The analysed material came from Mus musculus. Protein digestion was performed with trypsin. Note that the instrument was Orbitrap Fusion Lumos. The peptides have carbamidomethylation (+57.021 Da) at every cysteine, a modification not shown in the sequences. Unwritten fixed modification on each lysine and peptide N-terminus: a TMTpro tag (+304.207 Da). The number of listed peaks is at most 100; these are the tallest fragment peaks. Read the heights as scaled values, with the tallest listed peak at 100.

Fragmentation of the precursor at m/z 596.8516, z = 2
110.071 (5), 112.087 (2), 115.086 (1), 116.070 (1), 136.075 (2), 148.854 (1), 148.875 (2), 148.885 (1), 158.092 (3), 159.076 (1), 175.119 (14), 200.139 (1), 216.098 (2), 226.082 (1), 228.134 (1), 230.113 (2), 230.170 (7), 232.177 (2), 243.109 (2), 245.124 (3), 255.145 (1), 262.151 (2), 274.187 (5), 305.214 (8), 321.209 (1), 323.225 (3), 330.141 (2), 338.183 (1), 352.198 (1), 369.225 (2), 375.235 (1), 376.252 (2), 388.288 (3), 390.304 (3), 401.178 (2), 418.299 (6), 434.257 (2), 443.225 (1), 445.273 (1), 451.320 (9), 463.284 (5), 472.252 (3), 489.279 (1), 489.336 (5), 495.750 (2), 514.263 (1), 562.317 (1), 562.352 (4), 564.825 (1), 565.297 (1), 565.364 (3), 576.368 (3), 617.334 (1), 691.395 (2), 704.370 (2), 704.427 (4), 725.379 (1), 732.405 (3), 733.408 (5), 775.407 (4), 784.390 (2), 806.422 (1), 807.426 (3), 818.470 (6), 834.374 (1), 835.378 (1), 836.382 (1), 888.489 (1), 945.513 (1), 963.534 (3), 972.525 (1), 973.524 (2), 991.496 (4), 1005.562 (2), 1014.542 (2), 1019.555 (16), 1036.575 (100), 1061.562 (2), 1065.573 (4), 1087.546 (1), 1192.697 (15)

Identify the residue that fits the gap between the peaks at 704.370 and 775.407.
The residue mass of alanine (A) is 71.037, which matches the gap of 71.037.

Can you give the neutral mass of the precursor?
Neutral mass: 1191.689 Da; formula: (m/z − 1.00728) × 2.

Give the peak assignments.
* 112.09 = immonium R-NH3
* 158.09 = y1-NH3
* 175.12 = y1
* 245.12 = y2-NH3
* 262.15 = y2
* 305.21 = cleaved tag
* 375.24 = y3
* 390.30 = a1
* 418.30 = b1
* 472.25 = y4-NH3
* 489.28 = y4
* 489.34 = b2
* 576.37 = b3
* 617.33 = y5
* 704.37 = y6
* 704.43 = b4
* 775.41 = y7
* 818.47 = b5
* 1192.70 = precursor

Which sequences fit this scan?
LASQNISR (99%)

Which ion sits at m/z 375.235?
The ion at m/z 375.235 is y3, corresponding to the last 3 residues (ISR), charge 1+.